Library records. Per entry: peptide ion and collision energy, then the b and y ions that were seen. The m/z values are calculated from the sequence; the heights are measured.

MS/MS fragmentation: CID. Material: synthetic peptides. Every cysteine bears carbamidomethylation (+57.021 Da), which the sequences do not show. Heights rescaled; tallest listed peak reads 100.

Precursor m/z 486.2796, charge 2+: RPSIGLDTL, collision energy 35
(132.10 1)[y1] (233.15 15)[y2] (254.16 12)[b2] (256.15 1)[b5^2] (312.70 3)[b6^2] (341.19 3)[b3] (348.18 7)[y3] (370.21 3)[b7^2] (420.73 100)[b8^2] (454.28 20)[b4]
(461.26 2)[y4] (511.30 4)[b5] (518.28 4)[y5] (624.38 28)[b6] (631.37 2)[y6] (718.40 6)[y7] (739.41 29)[b7] (815.45 1)[y8] (840.46 33)[b8]

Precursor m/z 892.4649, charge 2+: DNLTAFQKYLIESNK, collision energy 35
(261.16 2)[y2] (343.16 7)[b3] (348.19 23)[y3] (444.21 9)[b4] (477.23 35)[y4] (515.25 7)[b5] (541.27 1)[b9^2] (590.31 30)[y5] (597.81 3)[b10^2] (635.35 5)[y10^2]
(654.35 2)[b11^2] (662.31 11)[b6] (670.86 16)[y11^2] (703.40 32)[y6] (718.87 4)[b12^2] (721.39 42)[y12^2] (762.39 3)[b13^2] (777.93 26)[y13^2] (790.37 8)[b7] (819.41 1)[b14^2]
(834.95 100)[y14^2] (866.46 47)[y7] (918.47 3)[b8] (994.56 46)[y8] (1081.53 22)[b9] (1122.62 37)[y9] (1194.62 33)[b10] (1269.68 64)[y10] (1307.70 36)[b11] (1340.72 38)[y11]
(1436.74 27)[b12] (1441.77 25)[y12] (1523.77 6)[b13] (1554.85 2)[y13] (1637.82 6)[b14]

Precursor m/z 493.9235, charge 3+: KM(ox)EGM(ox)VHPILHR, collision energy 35
(175.12 13)[y1] (203.09 1)[b3^2] (213.13 1)[y3^2] (276.14 3)[b2] (305.12 2)[b5^2] (312.18 4)[y2] (318.20 35)[y5^2] (386.73 7)[y6^2] (405.18 6)[b3] (423.19 32)[b7^2]
(425.26 16)[y3] (436.27 13)[y7^2] (462.20 28)[b4] (471.71 29)[b8^2] (509.78 6)[y8^2] (528.25 5)[b9^2] (538.30 17)[y9^2] (538.35 17)[y4] (602.82 19)[y10^2] (609.24 7)[b5]
(635.40 66)[y5] (653.33 23)[b11^2] (676.33 100)[y11^2] (708.31 8)[b6] (772.46 4)[y6] (845.36 7)[b7] (871.53 1)[y7] (1018.56 1)[y8] (1055.50 1)[b9] (1075.58 1)[y9]
(1168.59 1)[b10] (1204.63 1)[y10]

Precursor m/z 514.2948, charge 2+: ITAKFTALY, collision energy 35
(182.08 45)[y1] (215.14 11)[b2] (281.17 1)[b5^2] (286.18 1)[b3] (295.17 18)[y2] (366.20 3)[y3] (367.22 3)[b7^2] (407.23 1)[y7^2] (414.27 3)[b4] (423.76 35)[b8^2]
(457.75 1)[y8^2] (467.25 1)[y4] (561.34 2)[b5] (614.32 3)[y5] (662.39 6)[b6] (733.42 35)[b7] (742.41 4)[y6] (813.45 35)[y7] (846.51 100)[b8] (914.50 6)[y8]

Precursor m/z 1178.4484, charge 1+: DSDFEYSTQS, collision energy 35
(335.16 1)[y3] (422.19 2)[y4] (465.16 1)[b4] (585.25 22)[y5] (594.20 10)[b5] (714.29 5)[y6] (757.27 58)[b6] (844.30 34)[b7] (861.36 4)[y7] (945.35 41)[b8]
(976.39 2)[y8] (1063.42 1)[y9] (1073.41 100)[b9]

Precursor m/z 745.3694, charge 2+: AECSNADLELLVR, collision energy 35
(274.19 23)[y2] (361.12 10)[b3] (387.27 28)[y3] (429.26 1)[y7^2] (448.15 2)[b4] (500.36 36)[y4] (562.19 10)[b5] (565.31 1)[y10^2] (629.40 24)[y5] (633.23 15)[b6]
(645.33 100)[y11^2] (742.48 1)[y6] (857.51 57)[y7] (861.34 10)[b8] (928.55 33)[y8] (990.38 13)[b9] (1042.59 23)[y9] (1103.47 20)[b10] (1129.62 31)[y10] (1216.55 24)[b11]
(1289.65 12)[y11] (1315.62 17)[b12]

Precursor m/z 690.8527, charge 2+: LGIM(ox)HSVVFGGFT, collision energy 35
(267.13 8)[y2] (284.20 1)[b3] (324.16 1)[y3] (328.17 1)[b6^2] (381.18 20)[y4] (427.23 1)[b8^2] (431.23 1)[b4] (475.74 1)[y9^2] (528.25 46)[y5] (529.28 17)[b10^2]
(549.26 8)[y10^2] (557.79 46)[b11^2] (568.29 8)[b5] (605.80 1)[y11^2] (627.31 19)[y6] (631.32 100)[b12^2] (634.31 2)[y12^2] (655.32 3)[b6] (726.38 3)[y7] (754.39 26)[b7]
(813.41 2)[y8] (853.46 92)[b8] (950.47 2)[y9] (1000.53 63)[b9] (1057.55 17)[b10] (1097.51 2)[y10] (1114.57 34)[b11] (1210.59 1)[y11] (1261.64 2)[b12] (1267.61 1)[y12]

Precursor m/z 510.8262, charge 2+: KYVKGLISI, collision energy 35
(219.13 22)[y2] (260.17 1)[b4^2] (292.17 4)[b2] (332.22 3)[y3] (345.22 1)[b6^2] (391.23 11)[b3] (401.76 10)[b7^2] (445.28 14)[b8^2] (445.30 14)[y4] (446.78 1)[y8^2]
(502.32 100)[y5] (519.33 5)[b4] (576.35 2)[b5] (630.42 9)[y6] (689.43 7)[b6] (729.49 23)[y7] (802.52 38)[b7] (889.55 4)[b8] (892.55 60)[y8]